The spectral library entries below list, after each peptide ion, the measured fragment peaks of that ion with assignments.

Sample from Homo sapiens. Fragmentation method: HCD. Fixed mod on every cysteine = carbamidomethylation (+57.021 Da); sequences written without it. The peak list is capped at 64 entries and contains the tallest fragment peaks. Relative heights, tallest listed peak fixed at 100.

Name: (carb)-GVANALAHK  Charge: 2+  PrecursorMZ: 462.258
101.035 ... 6.0 b1
110.071 ... 30.2 Imm-H
129.102 ... 53.3 y1-H2O
130.086 ... 8.5 y1-NH3
141.066 ... 4.2
143.118 ... 14.8 int(VA-CO)
147.113 ... 15.7 y1
155.082 ... 4.2
156.077 ... 8.6
157.097 ... 22.6
158.093 ... 4.2 int(AN-CO)
169.061 ... 3.1
171.113 ... 4.9 int(VA)
172.108 ... 31.2 a2
175.119 ... 3.9
186.087 ... 16.5 int(AN)
200.103 ... 100.0 b2
209.103 ... 17.7 int(AH)
227.114 ... 4.7
228.134 ... 3.4
257.125 ... 11.5 int(ANA)
266.161 ... 29.5 y2-H2O
271.140 ... 20.5 b3
284.172 ... 68.8 y2
285.156 ... 3.1 int(VAN)
299.172 ... 7.2 int(NAL)
318.678 ... 2.8 y6-NH3++
320.172 ... 2.9
322.188 ... 7.4 int(LAH)
325.187 ... 4.9
327.190 ... 7.1 y6++
337.199 ... 5.2 y3-H2O
340.199 ... 3.0
353.182 ... 3.2
354.196 ... 4.9 y7-NH3++
355.209 ... 38.8 y3
362.709 ... 15.5 y7++
365.230 ... 4.1
370.209 ... 8.4 int(ANAL)
385.184 ... 6.9 b4
393.225 ... 5.8 int(ALAH)
412.243 ... 3.0 y8++
424.219 ... 3.0
439.194 ... 2.8 b5-NH3
441.246 ... 4.2
456.221 ... 14.4 b5
468.293 ... 24.2 y4
479.273 ... 5.1
507.268 ... 8.5
525.279 ... 3.6
533.284 ... 3.2
539.331 ... 35.5 y5
550.310 ... 10.7
578.305 ... 12.6
596.316 ... 5.9
635.363 ... 4.1
636.347 ... 14.8 y6-NH3
653.374 ... 55.0 y6
664.342 ... 7.7
706.401 ... 8.7
707.384 ... 17.0 y7-NH3
724.411 ... 89.2 y7
735.380 ... 6.5
823.479 ... 2.9 y8
Reliability: 99%

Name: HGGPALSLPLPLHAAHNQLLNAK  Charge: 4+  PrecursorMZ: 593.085
110.072 ... 7.9 Imm-H
120.081 ... 6.9
129.102 ... 10.2 y1-H2O
136.076 ... 6.4
147.113 ... 9.3 y1
169.097 ... 6.1 int(PA)
173.129 ... 9.5
183.113 ... 7.5
183.149 ... 38.4 int(LP-CO)
187.108 ... 8.2
199.180 ... 8.9
200.139 ... 7.0 y2-H2O
201.123 ... 7.0 y2-NH3
211.144 ... 21.2 int(LP)
215.103 ... 12.7
277.118 ... 10.3
285.009 ... 9.7
299.062 ... 7.5
301.656 ... 18.4 b7-H2O++
310.661 ... 5.9 b7++
330.130 ... 19.7
332.193 ... 8.5 y3
344.145 ... 5.6
355.070 ... 100.0
358.199 ... 10.7 b8-H2O++
387.189 ... 6.8
405.196 ... 6.5
415.215 ... 5.6
420.198 ... 31.9 b5
443.214 ... 8.2
445.275 ... 6.5 y4
476.269 ... 10.9 y13+++
515.270 ... 9.9 b6-H2O
518.282 ... 15.5
533.283 ... 24.1 b6
537.315 ... 37.2
546.313 ... 5.7 y15+++
546.650 ... 11.7
556.299 ... 9.0
558.355 ... 8.2 y5
584.289 ... 9.0
602.305 ... 91.8 b7-H2O
608.832 ... 10.6 y11++
620.315 ... 64.4 b7
631.367 ... 30.4
705.397 ... 13.5
707.422 ... 6.1
713.900 ... 74.3 y13++
715.390 ... 24.3 b8-H2O
733.400 ... 46.2 b8
739.399 ... 5.5
744.451 ... 25.1
768.428 ... 5.7
770.445 ... 7.8 y14++
794.437 ... 8.8
800.465 ... 5.5 y7
818.968 ... 71.0 y15++
832.803 ... 11.6
857.537 ... 7.0
937.523 ... 8.6 y8
972.562 ... 19.3
1008.558 ... 11.4 y9
1079.587 ... 9.1 y10
1087.586 ... 12.1
Reliability: 99%

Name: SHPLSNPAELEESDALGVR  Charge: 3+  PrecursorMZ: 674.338
102.055 ... 24.2 Imm-E
110.072 ... 7.7 Imm-H
120.081 ... 21.4
129.102 ... 11.5
133.043 ... 9.7
136.076 ... 36.8
147.113 ... 9.3
173.129 ... 45.1 int(LS-CO)
175.119 ... 46.2 y1
197.129 ... 8.6
199.181 ... 41.5
201.086 ... 7.6 int(AE)
201.123 ... 35.1 int(LS)
215.139 ... 18.0 int(EL-CO)
225.098 ... 33.3 b2
227.102 ... 10.7
227.175 ... 16.0
243.134 ... 31.8 int(EL)
259.091 ... 8.3 int(EE)
263.102 ... 9.9
274.187 ... 7.5 y2
298.140 ... 22.6 int(PAE)
327.131 ... 8.0
331.209 ... 50.2 y3
367.185 ... 48.9 b7++
372.178 ... 9.0 int(ELE)
388.705 ... 12.3
397.208 ... 9.5
402.704 ... 32.6 b8++
412.221 ... 13.5 int(PLSN)
426.166 ... 22.5
435.235 ... 9.3 b4
444.294 ... 25.4 y4
467.225 ... 40.3 b9++
515.330 ... 45.0 y5
522.266 ... 8.0 b5
523.768 ... 17.0 b10++
574.291 ... 22.5
588.290 ... 7.7 b11++
618.301 ... 27.6 b6-H2O
630.359 ... 38.7 y6
636.310 ... 100.0 b6
672.404 ... 15.7
709.355 ... 9.1
717.389 ... 64.0 y7
804.399 ... 26.6 b8
828.418 ... 12.5 y8-H2O
842.510 ... 14.0
846.432 ... 90.6 y8
890.427 ... 13.4
920.420 ... 14.5
921.454 ... 9.7
929.545 ... 19.7
933.442 ... 76.4 b9
957.466 ... 11.7 y9-H2O
975.474 ... 65.6 y9
1000.576 ... 7.6
1033.497 ... 12.0
1046.527 ... 14.3 b10
1088.556 ... 28.0 y10
1120.511 ... 17.2
1146.587 ... 10.4
1147.579 ... 11.1
1217.606 ... 18.2 y11
Reliability: 99%